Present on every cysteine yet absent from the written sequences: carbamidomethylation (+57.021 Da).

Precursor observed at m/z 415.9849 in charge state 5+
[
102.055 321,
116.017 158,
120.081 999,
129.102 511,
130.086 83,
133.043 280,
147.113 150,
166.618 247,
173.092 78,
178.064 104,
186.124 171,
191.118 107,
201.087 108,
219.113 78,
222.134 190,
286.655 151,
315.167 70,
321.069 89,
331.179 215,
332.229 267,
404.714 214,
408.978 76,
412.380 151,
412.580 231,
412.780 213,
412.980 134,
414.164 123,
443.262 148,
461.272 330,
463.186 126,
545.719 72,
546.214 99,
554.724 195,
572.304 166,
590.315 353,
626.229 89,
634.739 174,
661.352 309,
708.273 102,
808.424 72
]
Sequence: CCKADDKETCFAEEGKK (confidence 99%)
Precursor mass error: +5.9 ppm
From protein: Albumin (ALB, P02768)
Position in protein: 582-598
Observed mass: 2074.888 Da
Residues the ladder does not order: K3-T9, G15-K16
Peak annotations:
102.06 → imm(E)
120.08 → imm(F)
129.10 → y1-18
130.09 → y1-17
133.04 → a1
147.11 → y1
166.62 → y3(2+)
173.09 → internal-AE-28
186.12 → internal-GK
191.12 → internal-FA-28
201.09 → internal-AE
219.11 → internal-FA
222.13 → y4-18(2+)
286.66 → y5-18(2+)
315.17 → internal-KAD
321.07 → b2
331.18 → y6(2+)
332.23 → y3
404.71 → y7(2+)
412.38 → precursor-18(5+)
412.58 → precursor-17(5+)
412.78 → precursor-17(5+) isotope
412.98 → precursor-17(5+) 2nd isotope
443.26 → y4-18
461.27 → y4
545.72 → b9-18(2+)
546.21 → b9-17(2+)
554.72 → b9(2+)
572.30 → y5-18
590.32 → y5
626.23 → b10-17(2+)
634.74 → b10(2+)
661.35 → y6
708.27 → b11(2+)
808.42 → y7

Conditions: This one is from Homo sapiens. Experimental condition: material: prostate tissue, FFPE radical prostatectomy; extract: whole cell protein extract, FASP digest; method: super-SILAC spike-in, SAX fractionation, Q Exactive. Digested with trypsin. The peptide ions were fragmented by HCD.